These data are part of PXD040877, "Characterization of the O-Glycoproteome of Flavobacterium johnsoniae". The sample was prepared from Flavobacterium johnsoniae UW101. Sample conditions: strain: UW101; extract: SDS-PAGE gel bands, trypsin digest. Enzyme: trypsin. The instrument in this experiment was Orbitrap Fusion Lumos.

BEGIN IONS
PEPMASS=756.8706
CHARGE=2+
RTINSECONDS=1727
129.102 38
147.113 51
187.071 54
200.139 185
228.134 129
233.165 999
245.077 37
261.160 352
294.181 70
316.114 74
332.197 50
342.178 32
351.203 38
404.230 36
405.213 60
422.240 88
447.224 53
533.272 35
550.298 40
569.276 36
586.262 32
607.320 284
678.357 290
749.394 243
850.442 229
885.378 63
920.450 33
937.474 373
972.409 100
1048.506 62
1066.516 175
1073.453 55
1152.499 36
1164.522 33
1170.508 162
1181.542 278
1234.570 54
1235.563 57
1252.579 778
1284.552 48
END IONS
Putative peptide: FIADESTAAGQQFK (confidence 99%)
Formula: C67H101N17O23
Precursor mass error: +0.7 ppm
Share of listed intensity explained: 84%
Cleavages seen: 12 of 13
Protein: Hypothetical lipoprotein (Fjoh_5006, A5F9W8)
Protein's organism: Flavobacterium johnsoniae
Cleavage: one end was not made by the enzyme
Residues the ladder does not order: F1-I2
Assignments: y_1-H2O (129.102), y_1 (147.113), int. AD (187.071), a_2 (233.165), int. DE (245.077), b_2 (261.160), y_2 (294.181), int. ADE (316.114), b_3 (332.197), y_3-H2O (404.230), y_3-NH3 (405.213), y_3 (422.240), b_4 (447.224), y_4-NH3 (533.272), y_4 (550.298), y_5 (607.320), y_6 (678.357), y_7 (749.394), y_8 (850.442), y_9-NH3 (920.450), y_9 (937.474), y_10-H2O (1048.506), y_10 (1066.516), y_11-NH3 (1164.522), y_11 (1181.542), y_12-H2O (1234.570), y_12-NH3 (1235.563), y_12 (1252.579)